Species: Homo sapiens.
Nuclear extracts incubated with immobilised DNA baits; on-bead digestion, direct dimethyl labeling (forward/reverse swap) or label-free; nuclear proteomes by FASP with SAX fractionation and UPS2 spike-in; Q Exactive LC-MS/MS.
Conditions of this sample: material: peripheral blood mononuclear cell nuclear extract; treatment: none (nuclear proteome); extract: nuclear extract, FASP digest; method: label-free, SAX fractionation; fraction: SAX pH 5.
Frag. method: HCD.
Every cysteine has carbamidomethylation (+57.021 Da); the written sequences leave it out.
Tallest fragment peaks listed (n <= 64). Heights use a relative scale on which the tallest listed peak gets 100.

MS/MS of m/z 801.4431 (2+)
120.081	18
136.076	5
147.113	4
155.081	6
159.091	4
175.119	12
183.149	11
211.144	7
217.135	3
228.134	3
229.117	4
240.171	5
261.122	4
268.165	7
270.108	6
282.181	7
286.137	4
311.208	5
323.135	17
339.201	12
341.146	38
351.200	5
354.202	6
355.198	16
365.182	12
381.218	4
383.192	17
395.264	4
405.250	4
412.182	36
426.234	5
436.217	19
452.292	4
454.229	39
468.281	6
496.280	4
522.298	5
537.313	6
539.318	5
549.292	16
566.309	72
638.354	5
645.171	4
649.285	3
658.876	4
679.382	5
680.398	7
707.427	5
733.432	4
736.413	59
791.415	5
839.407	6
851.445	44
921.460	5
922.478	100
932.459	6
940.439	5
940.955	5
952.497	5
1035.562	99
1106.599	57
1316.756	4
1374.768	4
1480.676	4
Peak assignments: 175.119 y1, 566.309 y4, 736.413 y6, 851.445 y7, 922.478 y8, 1035.562 y9, 1106.599 y10, 658.876 y12^2+, 229.117 b2, 286.137 b3, 383.192 b4, 496.280 b5, 680.398 b7, 365.182 b4-18, 733.432 b8-18, 355.198 a4, 468.281 a5, 155.081 int GP, 183.149 int PL-28, 211.144 int PL, 268.165 int GPL, 270.108 int DGP, 282.181 int PLA, 339.201 int GPLA, 395.264 int PLAL, 120.081 F immonium
Possible sequences:
1) IDGPLALADGIPFFR (confidence 99%)
Modified residues: none
Chemical formula: C76H116N18O20
Calculated monoisotopic mass: 1600.8613 Da
Precursor error: +6.4 ppm
Cleavages seen: 10 of 14
Source protein: tRNA 2'-phosphotransferase 1 (TRPT1, Q86TN4)
Observed mass: 1600.872 Da